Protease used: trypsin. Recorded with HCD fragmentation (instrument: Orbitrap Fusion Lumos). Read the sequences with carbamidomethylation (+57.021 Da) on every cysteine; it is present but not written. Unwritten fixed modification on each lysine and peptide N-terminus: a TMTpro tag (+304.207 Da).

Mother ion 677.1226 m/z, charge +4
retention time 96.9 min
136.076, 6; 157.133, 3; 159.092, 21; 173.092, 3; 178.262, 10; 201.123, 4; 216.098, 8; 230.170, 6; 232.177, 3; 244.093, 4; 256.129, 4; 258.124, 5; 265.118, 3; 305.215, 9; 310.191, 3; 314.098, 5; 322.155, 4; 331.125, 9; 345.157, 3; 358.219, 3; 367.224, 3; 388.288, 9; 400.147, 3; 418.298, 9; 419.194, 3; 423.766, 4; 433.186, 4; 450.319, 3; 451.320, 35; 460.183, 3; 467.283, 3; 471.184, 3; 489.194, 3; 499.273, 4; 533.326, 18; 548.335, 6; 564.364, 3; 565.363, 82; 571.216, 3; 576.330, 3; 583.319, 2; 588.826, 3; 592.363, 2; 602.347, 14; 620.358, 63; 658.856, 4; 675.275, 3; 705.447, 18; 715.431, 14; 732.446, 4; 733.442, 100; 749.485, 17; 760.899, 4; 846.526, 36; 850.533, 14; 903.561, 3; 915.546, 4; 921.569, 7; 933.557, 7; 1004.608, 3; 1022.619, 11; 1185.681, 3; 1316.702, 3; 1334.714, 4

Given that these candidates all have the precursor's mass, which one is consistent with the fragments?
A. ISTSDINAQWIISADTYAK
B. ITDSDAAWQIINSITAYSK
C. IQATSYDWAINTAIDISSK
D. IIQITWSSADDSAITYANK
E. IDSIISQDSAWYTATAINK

E

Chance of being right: 99%
Fragment assignments: 136.08 = Imm-Y, 159.09 = Imm-W, 173.09 = TA internal, 201.12 = SI internal, 216.10 = SQ internal, 244.09 = QD internal, 258.12 = AW internal, 265.12 = YT internal, 305.22 = whole tag, 331.13 = SQD internal, 345.16 = SAW internal, 418.30 = b1, 451.32 = y1, 460.18 = DSAW internal, 533.33 = b2, 548.34 = y2-NH3, 565.36 = y2, 592.36 = a3, 602.35 = b3-H2O, 620.36 = b3, 705.45 = a4, 715.43 = b4-H2O, 733.44 = b4, 749.49 = y4, 846.53 = b5, 850.53 = y5, 903.56 = y6-H2O, 915.55 = b6-H2O, 921.57 = y6, 933.56 = b6, 1004.61 = y7-H2O, 1022.62 = y7, 1185.68 = y8, 1316.70 = b10-H2O, 1334.71 = b10